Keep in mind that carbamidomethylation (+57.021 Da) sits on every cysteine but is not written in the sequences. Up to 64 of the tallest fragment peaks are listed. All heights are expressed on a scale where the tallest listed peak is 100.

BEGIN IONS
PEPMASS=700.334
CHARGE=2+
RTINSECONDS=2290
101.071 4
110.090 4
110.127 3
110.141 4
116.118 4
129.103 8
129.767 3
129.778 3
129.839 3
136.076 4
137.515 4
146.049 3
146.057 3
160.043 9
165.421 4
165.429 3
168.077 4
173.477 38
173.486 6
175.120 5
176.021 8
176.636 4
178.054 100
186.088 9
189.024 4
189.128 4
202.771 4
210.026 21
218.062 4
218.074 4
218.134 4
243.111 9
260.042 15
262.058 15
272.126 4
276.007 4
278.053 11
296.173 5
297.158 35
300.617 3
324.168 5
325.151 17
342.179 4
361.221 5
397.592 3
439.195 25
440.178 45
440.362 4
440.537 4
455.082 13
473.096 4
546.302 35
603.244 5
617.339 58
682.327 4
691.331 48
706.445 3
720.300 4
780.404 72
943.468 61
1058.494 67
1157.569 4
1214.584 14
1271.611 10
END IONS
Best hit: QGGVDYYAGQSVR, 99%
Mods: none; Calculated monoisotopic mass: 1398.6528 Da; Matched intensity: 57%; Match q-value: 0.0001; Protein: TonB-dependent receptor (DVU_0100, Q72FW3); Species: Nitratidesulfovibrio vulgaris; Residues whose order the peaks leave open: G9-Q10, S11-V12
Labelled peaks: 101.071 (a1), 136.076 (imm. Y), 168.077 (b2-H2O), 175.120 (y1), 186.088 (b2), 243.111 (b3), 272.126 (GVD internal), 324.168 (b4-H2O), 325.151 (b4-NH3), 342.179 (b4), 361.221 (y3), 439.195 (b5-H2O), 440.178 (b5-NH3), 546.302 (y5), 603.244 (b6-NH3), 617.339 (y6), 691.331 (parent-H2O²⁺), 780.404 (y7), 943.468 (y8), 1058.494 (y9), 1157.569 (y10), 1214.584 (y11), 1271.611 (y12)

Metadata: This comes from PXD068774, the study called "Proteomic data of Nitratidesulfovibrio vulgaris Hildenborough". Sample: Nitratidesulfovibrio vulgaris str. Hildenborough. Proteins were digested with trypsin. Spectra were recorded on Orbitrap Fusion using HCD fragmentation.